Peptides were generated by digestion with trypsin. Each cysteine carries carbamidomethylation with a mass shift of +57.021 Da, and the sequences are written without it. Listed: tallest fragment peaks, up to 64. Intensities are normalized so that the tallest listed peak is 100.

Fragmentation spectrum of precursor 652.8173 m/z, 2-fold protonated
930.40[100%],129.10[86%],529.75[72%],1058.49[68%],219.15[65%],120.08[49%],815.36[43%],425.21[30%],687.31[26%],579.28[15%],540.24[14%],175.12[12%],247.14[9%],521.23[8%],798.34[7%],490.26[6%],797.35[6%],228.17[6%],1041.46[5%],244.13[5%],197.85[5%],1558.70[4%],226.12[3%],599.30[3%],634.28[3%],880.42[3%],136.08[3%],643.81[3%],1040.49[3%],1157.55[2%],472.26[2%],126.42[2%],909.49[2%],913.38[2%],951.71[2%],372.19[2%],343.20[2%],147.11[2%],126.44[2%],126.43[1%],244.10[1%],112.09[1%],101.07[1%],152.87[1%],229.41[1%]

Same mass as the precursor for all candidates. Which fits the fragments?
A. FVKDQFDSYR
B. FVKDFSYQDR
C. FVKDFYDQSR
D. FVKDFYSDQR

A, which is FVKDQFDSYR. Totals of matched b and y ions: 13 for A, 9 for B, 9 for C and 9 for D.

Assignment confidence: 0.99
Fragment matches:
101.07	immonium Q
112.09	immonium R-NH3
120.08	immonium F
136.08	immonium Y
175.12	y1
219.15	a2
228.17	VK internal
244.13	KD internal
247.14	b2
343.20	VKD internal
372.19	KDQ internal
425.21	y3
472.26	b4-H2O
490.26	b4
521.23	y8-NH3^2
529.75	y8^2
540.24	y4
579.28	y9^2
643.81	precursor-H2O^2
687.31	y5
797.35	y6-H2O
798.34	y6-NH3
815.36	y6
880.42	b7
930.40	y7
1040.49	y8-H2O
1041.46	y8-NH3
1058.49	y8
1157.55	y9